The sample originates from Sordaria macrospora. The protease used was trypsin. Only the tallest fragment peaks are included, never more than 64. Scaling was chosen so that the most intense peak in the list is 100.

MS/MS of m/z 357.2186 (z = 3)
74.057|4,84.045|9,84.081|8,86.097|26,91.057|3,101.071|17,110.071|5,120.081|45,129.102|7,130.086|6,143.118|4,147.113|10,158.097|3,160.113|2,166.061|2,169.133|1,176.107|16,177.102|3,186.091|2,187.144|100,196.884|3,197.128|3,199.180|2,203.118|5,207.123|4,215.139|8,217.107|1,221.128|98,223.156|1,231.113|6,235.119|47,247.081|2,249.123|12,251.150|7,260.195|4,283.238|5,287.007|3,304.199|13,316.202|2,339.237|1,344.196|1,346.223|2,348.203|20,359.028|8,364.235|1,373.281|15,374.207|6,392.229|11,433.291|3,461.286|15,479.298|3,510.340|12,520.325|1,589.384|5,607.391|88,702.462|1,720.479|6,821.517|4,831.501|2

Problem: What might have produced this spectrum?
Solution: {"TFTIPHLLK": "secure, 99%"}

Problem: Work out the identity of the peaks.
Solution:
  147.113 y(1)
  260.195 y(2)
  373.281 y(3)
  187.144 y(3)^2
  510.340 y(4)
  607.391 y(5)
  304.199 y(5)^2
  720.479 y(6)
  821.517 y(7)
  249.123 b(2)
  129.102 y(1)-H2O
  130.086 y(1)-NH3
  231.113 b(2)-H2O
  221.128 a(2)
  197.128 TI-H2O internal
  207.123 PH-CO internal
  215.139 TI internal
  223.156 HL-CO internal
  235.119 PH internal
  251.150 HL internal
  348.203 IPH internal
  364.235 HLL internal
  461.286 IPHL internal
  84.081 Imm-K-NH3
  86.097 Imm-L/I
  110.071 Imm-H
  120.081 Imm-F

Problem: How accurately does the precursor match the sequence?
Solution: The calculated m/z equals 357.2183; accordingly, the error equals +0.8 ppm.

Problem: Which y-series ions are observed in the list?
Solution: y1, y2, y3, y4, y5, y6 and y7.

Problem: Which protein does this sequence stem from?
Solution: Trehalose-6-phosphate phosphatase (SMACR_07606, A0A8S9A197), residues 161 to 169.

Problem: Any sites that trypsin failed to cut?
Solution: There are none.